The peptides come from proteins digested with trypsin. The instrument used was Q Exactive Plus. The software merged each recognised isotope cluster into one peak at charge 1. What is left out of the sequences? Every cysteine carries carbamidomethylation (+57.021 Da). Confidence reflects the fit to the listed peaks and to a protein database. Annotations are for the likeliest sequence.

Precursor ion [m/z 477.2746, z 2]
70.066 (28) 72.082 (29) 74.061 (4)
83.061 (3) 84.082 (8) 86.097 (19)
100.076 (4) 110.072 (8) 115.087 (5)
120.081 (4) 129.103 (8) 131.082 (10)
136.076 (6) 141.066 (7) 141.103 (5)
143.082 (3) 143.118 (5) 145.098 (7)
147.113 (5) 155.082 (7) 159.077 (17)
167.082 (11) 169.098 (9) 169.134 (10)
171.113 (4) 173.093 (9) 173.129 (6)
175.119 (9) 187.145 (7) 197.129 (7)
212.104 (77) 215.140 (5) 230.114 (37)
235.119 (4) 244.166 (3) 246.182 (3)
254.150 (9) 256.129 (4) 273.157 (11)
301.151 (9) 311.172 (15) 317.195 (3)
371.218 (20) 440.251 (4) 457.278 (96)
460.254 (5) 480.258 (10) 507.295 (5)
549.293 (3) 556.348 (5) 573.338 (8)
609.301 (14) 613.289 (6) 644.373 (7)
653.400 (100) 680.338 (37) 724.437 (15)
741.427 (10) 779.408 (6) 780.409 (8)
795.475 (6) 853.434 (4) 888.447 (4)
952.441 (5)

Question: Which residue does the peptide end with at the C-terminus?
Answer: Lysine, K.

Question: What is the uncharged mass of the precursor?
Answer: Neutral mass: 952.535 Da; formula: (m/z − 1.00728) × 2.

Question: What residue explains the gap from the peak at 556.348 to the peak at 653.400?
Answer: Difference 97.052, in line with proline (P) (residue mass 97.053).

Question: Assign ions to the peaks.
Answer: 70.066 [Imm-P], 72.082 [Imm-V], 84.082 [Imm-K-NH3], 115.087 [internal AA-CO], 129.103 [y1-H2O], 131.082 [a2], 141.066 [b2-H2O], 141.103 [internal AP-CO], 143.082 [internal AA], 147.113 [y1], 159.077 [b2], 169.098 [internal AP], 169.134 [internal PV-CO], 197.129 [internal PV], 212.104 [b3-H2O], 230.114 [b3], 246.182 [y2], 273.157 [a4], 301.151 [b4], 311.172 [internal VPN], 440.251 [y4-NH3], 457.278 [y4], 507.295 [internal PVPNV], 556.348 [y5], 653.400 [y6], 724.437 [y7], 795.475 [y8]

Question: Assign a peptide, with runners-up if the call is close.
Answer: ASAAPVPNVK (confidence 99%)

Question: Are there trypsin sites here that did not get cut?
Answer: Missed cleavages: none.

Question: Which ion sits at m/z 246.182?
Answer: Ion y2 is the peak at m/z 246.182: the last 2 residues (VK), charge 1+.

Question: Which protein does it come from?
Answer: 4-alpha-glucanotransferase (DN595_03530, A0AB37VLT4), residues 48 to 57 (shared; other genes: 1).

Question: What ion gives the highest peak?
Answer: For m/z 653.400, the assignment is y6: the last 6 residues (PVPNVK), charge 1+.